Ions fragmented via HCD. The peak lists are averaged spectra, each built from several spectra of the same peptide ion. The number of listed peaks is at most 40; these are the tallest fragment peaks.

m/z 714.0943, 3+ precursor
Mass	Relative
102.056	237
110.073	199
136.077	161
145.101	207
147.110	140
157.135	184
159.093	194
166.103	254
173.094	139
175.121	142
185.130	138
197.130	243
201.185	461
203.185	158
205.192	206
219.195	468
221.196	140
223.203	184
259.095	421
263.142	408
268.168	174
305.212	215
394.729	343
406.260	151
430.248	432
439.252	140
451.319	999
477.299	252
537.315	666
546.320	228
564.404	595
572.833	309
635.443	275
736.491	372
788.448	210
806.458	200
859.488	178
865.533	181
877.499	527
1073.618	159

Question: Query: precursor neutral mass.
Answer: It is 2139.261 Da, since (m/z − 1.00728) × 3 gives that value.

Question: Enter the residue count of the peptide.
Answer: Its length is 15 residues.

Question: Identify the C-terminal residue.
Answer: Lysine [K].

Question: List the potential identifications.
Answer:
1) [+304.2054]-TAIESALTALETALK[+304.2054] (0.99)

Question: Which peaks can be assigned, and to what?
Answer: 451.319 is y1, 564.404 is y2, 877.499 is b6, 736.491 is y4, 635.443 is y3, 477.299 is b2, 102.056 is imm. E, 305.212 is whole tag, 788.448 is b5-H2O, 806.458 is b5, 865.533 is y5, 859.488 is b6-H2O, 1073.618 is b8-H2O, 406.260 is b1

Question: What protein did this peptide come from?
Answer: Chaperone protein DnaK (dnaK, P0A6Y8), residues 563 to 577.

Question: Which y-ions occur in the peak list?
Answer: y1, y2, y3, y4 and y5.

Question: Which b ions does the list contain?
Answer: b1, b2, b5 and b6.